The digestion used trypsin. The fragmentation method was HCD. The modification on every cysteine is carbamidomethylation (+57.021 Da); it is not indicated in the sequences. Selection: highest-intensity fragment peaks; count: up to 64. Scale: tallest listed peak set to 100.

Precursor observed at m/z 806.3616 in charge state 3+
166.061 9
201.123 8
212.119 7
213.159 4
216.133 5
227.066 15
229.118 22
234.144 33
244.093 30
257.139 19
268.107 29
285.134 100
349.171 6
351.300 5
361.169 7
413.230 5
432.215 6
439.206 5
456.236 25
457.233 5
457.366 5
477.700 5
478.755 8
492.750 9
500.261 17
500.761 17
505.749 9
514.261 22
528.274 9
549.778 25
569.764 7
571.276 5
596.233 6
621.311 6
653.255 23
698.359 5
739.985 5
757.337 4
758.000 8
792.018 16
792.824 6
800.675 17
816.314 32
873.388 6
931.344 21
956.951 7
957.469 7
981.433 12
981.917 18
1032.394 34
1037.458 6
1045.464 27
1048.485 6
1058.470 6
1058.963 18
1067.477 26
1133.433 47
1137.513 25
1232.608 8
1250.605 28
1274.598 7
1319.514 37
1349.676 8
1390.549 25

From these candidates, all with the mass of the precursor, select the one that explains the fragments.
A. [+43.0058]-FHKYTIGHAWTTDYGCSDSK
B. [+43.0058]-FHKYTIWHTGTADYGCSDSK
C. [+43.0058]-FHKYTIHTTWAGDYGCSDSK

[+43.0058]-FHKYTIGHAWTTDYGCSDSK (A). Matched ions (b and y): 16 for A, 10 for B and 10 for C.

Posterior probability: 0.95
Fragment matches:
216.133,y2-H2O
234.144,y2
349.171,y3
439.206,b3-NH3
456.236,b3
505.749,b8-NH3++
514.261,b8++
549.778,b9++
596.233,y5
653.255,y6
792.824,y14++
800.675,precursor-NH3+++
816.314,y7
931.344,y8
981.433,y17++
1032.394,y9
1045.464,y18++
1133.433,y10
1319.514,y11
1390.549,y12